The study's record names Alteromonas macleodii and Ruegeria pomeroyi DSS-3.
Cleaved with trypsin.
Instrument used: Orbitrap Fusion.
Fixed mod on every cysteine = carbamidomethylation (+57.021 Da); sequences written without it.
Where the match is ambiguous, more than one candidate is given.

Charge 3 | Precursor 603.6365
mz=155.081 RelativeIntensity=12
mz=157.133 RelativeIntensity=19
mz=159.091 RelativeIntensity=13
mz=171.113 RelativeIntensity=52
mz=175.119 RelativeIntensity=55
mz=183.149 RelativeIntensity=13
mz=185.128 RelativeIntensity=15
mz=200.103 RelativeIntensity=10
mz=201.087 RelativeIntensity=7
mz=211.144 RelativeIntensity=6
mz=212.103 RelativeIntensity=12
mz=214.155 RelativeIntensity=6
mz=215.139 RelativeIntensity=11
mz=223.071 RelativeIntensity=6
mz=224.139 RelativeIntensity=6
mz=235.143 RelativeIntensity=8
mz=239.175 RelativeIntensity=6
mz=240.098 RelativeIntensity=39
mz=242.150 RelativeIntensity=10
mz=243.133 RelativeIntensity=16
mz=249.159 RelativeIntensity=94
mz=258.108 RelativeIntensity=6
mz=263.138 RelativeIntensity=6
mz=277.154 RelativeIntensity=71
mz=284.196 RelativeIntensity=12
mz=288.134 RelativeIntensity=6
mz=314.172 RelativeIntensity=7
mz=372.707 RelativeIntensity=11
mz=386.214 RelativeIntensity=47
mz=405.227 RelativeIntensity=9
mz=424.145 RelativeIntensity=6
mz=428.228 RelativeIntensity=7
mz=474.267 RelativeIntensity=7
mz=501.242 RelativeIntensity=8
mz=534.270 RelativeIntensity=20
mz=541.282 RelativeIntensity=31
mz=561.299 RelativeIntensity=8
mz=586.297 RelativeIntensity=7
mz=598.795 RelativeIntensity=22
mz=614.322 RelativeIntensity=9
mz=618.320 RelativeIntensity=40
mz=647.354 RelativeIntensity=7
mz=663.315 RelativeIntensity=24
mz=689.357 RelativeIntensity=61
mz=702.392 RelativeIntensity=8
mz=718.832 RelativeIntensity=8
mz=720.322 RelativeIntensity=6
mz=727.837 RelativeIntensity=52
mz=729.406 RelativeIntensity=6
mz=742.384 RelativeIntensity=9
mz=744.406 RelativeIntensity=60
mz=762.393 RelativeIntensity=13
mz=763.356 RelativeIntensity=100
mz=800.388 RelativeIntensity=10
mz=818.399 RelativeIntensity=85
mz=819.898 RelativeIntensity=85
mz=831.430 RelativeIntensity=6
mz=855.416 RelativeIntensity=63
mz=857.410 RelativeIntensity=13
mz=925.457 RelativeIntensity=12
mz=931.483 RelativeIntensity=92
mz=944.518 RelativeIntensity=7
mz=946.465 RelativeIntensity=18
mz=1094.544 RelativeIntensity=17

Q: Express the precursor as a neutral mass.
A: Computed: 1807.888 Da. Method: (m/z − 1.00728) × 3.

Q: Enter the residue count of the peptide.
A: The peptide is 16 residues long.

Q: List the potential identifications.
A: VALAEEDRYGGTCVIR, probability 99%

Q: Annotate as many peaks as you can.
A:
* 171.113 = b2+
* 175.119 = y1+
* 284.196 = b3+
* 314.172 = int LAE
* 541.282 = y9++
* 598.795 = y10++
* 663.315 = y11++
* 718.832 = y12-H2O++
* 727.837 = y12++
* 762.393 = y7+
* 763.356 = y13++
* 819.898 = y14++
* 855.416 = y15++
* 925.457 = y8+
Apparently also in the isolation window: IYIEAGSGIER, 2+, precursor 604.32. Ions: b2+ 277.154, y4+ 474.267, y5+ 561.299, y6+ 618.320, y7+ 689.357, y8+ 818.399, y9+ 931.483, y10+ 1094.544